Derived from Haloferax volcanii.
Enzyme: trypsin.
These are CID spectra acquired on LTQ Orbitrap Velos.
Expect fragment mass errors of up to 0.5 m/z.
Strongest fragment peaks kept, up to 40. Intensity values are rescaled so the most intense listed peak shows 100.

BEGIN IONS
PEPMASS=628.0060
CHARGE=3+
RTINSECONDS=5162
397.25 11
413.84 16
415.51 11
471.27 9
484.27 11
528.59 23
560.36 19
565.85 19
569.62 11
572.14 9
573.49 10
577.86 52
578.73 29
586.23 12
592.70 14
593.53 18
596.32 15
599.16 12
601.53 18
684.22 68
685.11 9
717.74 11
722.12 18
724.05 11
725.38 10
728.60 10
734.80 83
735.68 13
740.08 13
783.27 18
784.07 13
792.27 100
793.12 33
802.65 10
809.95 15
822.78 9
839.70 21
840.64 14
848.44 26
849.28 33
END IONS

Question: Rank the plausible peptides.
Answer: ADLDTLVVNDGEPIVRR
Match probability: 0.99

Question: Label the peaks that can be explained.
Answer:
- y14^2+, 792.27
- y13^2+, 734.80
- y12^2+, 684.22
- y10^2+, 577.86
- y15^2+, 848.44
- b4-H2O, 397.25
- y8^2+ or b9^2+, 471.27

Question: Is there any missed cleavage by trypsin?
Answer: 1 in total, after R16.

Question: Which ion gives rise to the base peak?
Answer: The peak at m/z 792.27 is assigned to y14^2+, which represents the last 14 residues (DTLVVNDGEPIVRR), charge 2+.